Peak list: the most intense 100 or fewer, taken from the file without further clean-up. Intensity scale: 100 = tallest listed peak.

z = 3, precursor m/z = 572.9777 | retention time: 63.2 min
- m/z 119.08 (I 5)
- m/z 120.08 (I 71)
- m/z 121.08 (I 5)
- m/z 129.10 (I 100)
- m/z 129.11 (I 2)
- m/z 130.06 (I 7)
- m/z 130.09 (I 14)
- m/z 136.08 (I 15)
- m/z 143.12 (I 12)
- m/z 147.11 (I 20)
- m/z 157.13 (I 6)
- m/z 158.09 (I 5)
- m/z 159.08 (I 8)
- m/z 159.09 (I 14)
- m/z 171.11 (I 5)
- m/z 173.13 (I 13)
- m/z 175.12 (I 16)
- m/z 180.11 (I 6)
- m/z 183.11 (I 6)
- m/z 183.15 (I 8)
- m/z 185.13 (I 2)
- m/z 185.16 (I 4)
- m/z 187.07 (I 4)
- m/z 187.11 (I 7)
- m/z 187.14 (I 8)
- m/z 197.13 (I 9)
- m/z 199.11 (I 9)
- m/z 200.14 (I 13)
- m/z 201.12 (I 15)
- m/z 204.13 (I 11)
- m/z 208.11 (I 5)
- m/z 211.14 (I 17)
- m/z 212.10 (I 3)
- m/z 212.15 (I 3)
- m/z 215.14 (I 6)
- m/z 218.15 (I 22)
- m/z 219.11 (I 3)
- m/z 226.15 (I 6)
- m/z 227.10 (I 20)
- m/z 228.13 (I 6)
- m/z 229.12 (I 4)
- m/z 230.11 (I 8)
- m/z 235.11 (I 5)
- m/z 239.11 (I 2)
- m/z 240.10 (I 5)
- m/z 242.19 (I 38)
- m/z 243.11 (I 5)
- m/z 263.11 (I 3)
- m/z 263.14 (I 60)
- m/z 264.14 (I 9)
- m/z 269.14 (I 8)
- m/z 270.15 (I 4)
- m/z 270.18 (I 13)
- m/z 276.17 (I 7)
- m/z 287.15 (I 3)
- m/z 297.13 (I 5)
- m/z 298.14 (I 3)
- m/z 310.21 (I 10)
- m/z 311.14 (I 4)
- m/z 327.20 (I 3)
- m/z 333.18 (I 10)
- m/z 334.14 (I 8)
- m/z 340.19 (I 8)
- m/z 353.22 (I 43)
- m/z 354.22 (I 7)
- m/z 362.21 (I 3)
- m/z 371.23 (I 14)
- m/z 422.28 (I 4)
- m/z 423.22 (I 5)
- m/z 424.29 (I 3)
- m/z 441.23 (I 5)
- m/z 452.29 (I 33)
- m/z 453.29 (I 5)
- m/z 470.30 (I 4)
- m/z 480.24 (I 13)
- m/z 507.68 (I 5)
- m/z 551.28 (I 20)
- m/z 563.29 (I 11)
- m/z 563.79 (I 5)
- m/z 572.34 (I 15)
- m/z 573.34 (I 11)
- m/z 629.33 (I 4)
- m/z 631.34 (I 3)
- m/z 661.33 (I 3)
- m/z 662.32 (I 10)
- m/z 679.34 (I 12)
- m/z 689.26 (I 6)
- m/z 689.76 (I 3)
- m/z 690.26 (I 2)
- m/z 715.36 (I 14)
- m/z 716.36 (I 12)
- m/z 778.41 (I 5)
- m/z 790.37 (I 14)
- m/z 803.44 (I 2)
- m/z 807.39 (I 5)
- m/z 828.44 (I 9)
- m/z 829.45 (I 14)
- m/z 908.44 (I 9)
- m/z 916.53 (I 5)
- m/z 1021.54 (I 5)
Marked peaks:
147.11 → y1 +K
218.15 → y2 +A
333.18 → y3 +D
480.24 → y4 +F
551.28 → y5 +A
679.34 → y6 +Q
807.39 → y7 +Q
1021.54 → y9 +LT
270.18 → b2 +(+57.02)-VL
371.23 → b3 +T
470.30 → b4 +V
130.09 → y1-NH3
200.14 → y2-H2O
201.12 → y2-NH3
661.33 → y6-H2O
662.32 → y6-NH3
790.37 → y7-NH3
353.22 → b3-H2O
452.29 → b4-H2O
129.10 → a1
242.19 → a2
159.08 → int(DA-CO)
187.07 → int(DA)
187.14 → int(LT-CO)
197.13 → int(VP)
199.11 → int(PE-CO)
212.10 → int(TQ-H2O)
215.14 → int(LT)
219.11 → int(AF)
227.10 → int(PE)
230.11 → int(TQ)
334.14 → int(AFD)
340.19 → int(PEL)
441.23 → int(PELT)
120.08 → imm F
121.08 → imm F isotope
354.22 → b3-H2O isotope
453.29 → b4-H2O isotope
ID: (+57.02)-VLTVPELTQQAFDAK
How sure: 0.75
Other candidates: none found

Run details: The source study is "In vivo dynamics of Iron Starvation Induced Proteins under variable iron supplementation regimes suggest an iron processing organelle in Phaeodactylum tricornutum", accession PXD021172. Biological source: Phaeodactylum tricornutum. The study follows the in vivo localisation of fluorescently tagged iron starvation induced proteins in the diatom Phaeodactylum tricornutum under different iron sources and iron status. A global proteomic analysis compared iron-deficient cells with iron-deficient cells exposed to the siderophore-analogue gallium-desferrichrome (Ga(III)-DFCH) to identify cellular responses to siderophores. Sample conditions: material: cells. enzyme=trypsin. Instrument for these spectra: Q Exactive Plus.